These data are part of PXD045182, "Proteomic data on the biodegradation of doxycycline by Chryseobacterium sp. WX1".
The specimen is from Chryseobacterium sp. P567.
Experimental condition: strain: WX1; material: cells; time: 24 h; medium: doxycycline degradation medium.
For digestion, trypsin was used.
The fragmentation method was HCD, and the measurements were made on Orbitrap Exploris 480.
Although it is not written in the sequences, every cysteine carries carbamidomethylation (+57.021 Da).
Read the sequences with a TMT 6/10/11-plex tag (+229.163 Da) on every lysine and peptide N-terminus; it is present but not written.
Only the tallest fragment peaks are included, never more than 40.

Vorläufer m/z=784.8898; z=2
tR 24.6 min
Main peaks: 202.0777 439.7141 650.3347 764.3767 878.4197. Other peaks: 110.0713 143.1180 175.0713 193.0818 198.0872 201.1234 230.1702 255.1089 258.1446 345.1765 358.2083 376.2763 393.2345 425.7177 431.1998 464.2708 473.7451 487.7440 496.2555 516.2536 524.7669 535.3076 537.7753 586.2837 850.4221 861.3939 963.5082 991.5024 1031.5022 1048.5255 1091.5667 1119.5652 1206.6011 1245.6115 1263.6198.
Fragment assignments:
- y2-H2O, 175.0713
- y2, 193.0818
- int IS, 201.1234
- tag ion, 230.1702
- int SGI, 258.1446
- y4-H2O, 345.1765
- b1, 393.2345
- b2, 464.2708
- b3, 535.3076
- b4, 650.3347
- b5, 764.3767
- a6, 850.4221
- b6-NH3, 861.3939
- b6, 878.4197
- a7, 963.5082
- b7, 991.5024
- b8-NH3, 1031.5022
- b8, 1048.5255
- a9, 1091.5667
- b9, 1119.5652
- b10, 1206.6011
- b11-H2O, 1245.6115
- b11, 1263.6198
Call: YAADNNLGASGISS
Probability correct: 0.99
Formula: C63[13C]4H106N17[15N]O25 | Theoretical neutral mass: 1567.7681 Da | Precursor mass error: -1.9 ppm | Explained intensity: 65% | Residues the ladder does not order: none